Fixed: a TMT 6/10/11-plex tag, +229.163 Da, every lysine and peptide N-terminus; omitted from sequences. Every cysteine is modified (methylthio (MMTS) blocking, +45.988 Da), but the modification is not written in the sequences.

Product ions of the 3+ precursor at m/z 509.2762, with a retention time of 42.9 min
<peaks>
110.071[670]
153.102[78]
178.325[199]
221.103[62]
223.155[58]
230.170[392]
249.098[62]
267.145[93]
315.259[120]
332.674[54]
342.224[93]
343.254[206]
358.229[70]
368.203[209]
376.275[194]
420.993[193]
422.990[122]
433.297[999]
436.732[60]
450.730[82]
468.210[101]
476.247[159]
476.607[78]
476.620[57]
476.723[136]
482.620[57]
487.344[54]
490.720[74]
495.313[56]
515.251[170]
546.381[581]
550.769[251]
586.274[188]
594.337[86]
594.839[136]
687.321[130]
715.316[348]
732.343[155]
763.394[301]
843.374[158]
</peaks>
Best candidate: LY[+79.9663]EQHLGK
How sure: 0.99
Modified residues: phosphorylation on Y2
Precursor error: -2.6 ppm
Backbone bonds with an ion: 5 of 7
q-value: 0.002
Fragment ions: y1+ 376.275, y2+ 433.297, y3+ 546.381, y4++ 342.224, b1+ 343.254, b5++ 490.720, a1+ 315.259, precursor-H3PO4+++ 476.620, Imm-H 110.071, cleaved tag 230.170

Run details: The sample comes from Mus musculus. Sample conditions: strain: C57BL/6J; material: quadriceps muscle; extract: TiO2 phosphopeptide enrichment (acetyl-lysine flow-through); sex: male; mixed groups: young, aged, aged + Corylin, pooled reference. The digestion used trypsin. Analysis was carried out on Orbitrap Fusion Lumos.